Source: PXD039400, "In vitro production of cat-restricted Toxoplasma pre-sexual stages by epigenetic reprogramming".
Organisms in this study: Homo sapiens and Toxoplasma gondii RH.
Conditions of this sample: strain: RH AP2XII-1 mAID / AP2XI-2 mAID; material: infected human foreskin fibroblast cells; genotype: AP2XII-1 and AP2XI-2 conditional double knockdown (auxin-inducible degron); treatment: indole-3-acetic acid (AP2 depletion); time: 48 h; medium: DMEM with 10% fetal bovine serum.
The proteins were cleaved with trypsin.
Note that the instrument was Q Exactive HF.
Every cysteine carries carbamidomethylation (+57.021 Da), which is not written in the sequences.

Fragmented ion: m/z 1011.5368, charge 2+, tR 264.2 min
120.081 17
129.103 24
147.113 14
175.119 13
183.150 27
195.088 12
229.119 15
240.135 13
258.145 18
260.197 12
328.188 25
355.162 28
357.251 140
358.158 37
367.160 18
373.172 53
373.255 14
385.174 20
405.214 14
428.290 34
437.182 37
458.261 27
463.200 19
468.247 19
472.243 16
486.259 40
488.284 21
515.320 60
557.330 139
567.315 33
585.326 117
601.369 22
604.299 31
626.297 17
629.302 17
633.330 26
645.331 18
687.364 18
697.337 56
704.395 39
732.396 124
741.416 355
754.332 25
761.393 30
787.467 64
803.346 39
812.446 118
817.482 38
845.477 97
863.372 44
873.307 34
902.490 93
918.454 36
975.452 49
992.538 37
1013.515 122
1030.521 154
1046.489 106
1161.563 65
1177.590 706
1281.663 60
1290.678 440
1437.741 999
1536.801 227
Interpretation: KEDLVFIFW(+31.99)APESAPLK - highly likely, 90%
Mods: dioxidation on W9
Monoisotopic mass: 2021.0510 Da
Mass error: +4.0 ppm
Precursor neutral mass: 2021.059 Da
Order taken from the database: K1-E2, P11-E12
Explained peaks: imm. F 120.08 | y1-H2O 129.10 | y1 147.11 | DL internal 229.12 | b2-H2O 240.14 | b2 258.15 | y2 260.20 | DLV internal 328.19 | b3-H2O 355.16 | y3 357.25 | b3 373.17 | APES internal 385.17 | y4 428.29 | FW(+31.99)A internal 437.18 | a4 458.26 | b4-H2O 468.25 | b4 486.26 | y5 515.32 | a5 557.33 | b5-H2O 567.32 | b5 585.33 | FIFW(+31.99) internal 626.30 | a6 704.40 | b6 732.40 | y7 741.42 | y8 812.45 | a7 817.48 | b7 845.48 | b8 992.54 | y9 1030.52 | y10 1177.59 | b10 1281.66 | y11 1290.68 | y12 1437.74 | y13 1536.80